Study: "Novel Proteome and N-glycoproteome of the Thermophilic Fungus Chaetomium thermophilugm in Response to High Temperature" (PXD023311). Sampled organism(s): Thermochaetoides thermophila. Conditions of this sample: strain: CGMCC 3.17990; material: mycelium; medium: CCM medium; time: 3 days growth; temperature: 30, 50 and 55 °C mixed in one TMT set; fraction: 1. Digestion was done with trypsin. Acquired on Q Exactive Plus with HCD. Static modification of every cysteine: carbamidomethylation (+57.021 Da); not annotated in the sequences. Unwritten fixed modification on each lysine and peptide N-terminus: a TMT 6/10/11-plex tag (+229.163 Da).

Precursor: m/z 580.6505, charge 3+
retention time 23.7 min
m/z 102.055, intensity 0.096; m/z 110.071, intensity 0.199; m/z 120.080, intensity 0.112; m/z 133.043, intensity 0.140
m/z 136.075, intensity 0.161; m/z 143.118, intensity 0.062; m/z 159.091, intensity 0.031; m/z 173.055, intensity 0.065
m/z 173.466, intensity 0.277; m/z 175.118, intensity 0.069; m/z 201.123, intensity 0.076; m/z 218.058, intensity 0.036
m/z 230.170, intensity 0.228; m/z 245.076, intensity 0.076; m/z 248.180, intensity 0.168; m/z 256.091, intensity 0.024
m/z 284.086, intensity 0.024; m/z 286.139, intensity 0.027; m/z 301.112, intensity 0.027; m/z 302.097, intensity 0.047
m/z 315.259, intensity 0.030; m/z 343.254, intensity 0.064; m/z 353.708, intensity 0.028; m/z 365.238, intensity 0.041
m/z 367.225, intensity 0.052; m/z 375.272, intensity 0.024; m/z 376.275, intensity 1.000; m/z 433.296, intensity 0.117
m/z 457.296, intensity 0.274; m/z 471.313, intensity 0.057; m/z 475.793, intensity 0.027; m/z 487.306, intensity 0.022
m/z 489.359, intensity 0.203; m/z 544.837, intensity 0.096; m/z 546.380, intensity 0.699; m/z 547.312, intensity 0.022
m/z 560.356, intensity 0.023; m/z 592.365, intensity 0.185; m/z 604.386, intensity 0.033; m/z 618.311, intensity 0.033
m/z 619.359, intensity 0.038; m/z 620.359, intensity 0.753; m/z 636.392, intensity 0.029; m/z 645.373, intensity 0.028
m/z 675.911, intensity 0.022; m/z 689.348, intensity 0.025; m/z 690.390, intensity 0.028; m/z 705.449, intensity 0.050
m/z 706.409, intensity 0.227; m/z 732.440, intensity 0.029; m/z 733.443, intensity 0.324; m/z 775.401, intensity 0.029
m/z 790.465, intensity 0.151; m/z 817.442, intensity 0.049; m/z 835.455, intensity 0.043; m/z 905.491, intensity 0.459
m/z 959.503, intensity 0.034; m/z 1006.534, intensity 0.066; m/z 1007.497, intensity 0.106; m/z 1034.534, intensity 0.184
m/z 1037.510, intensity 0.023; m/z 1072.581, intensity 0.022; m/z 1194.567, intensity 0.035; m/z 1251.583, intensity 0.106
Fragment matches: 376.275 [y1 +K]; 489.359 [y2 +I]; 546.380 [y3 +G]; 706.409 [y4 +C]; 353.708 [y4++]; 835.455 [y5 +E]; 1007.497 [y7 +GD]; 343.254 [b1 +L]; 457.296 [b2 +N]; 620.359 [b3 +Y]; 733.443 [b4 +I]; 790.465 [b5 +G]; 905.491 [b6 +D]; 1034.534 [b7 +E]; 1194.567 [b8 +C]; 1251.583 [b9 +G]; 817.442 [y5-H2O]; 315.259 [a1]; 592.365 [a3]; 705.449 [a4]; 1006.534 [a7]; 173.055 [int GD]; 218.058 [int CG]; 245.076 [int DE]; 284.086 [int GDE-H2O]; 286.139 [int IGD]; 302.097 [int GDE]; 102.055 [imm. E]; 133.043 [imm. C(cam)]; 136.075 [imm. Y]; 230.170 [whole tag]
Shortlist:
1. LNYIGDECGIK, firm
Chemical formula: C71[13C]8H128N16[15N]2O23S
Calculated monoisotopic mass: 1738.9330 Da
Mass error: -1.9 ppm
Cleavages seen: 10 of 10
From protein: Zn(2)-C6 fungal-type domain-containing protein (CTHT_0048430, G0SB04)
Protein positions: 518-528
Taxon: Chaetomium thermophilum
Neutral mass: 1738.930 Da
Residues the ladder does not order: none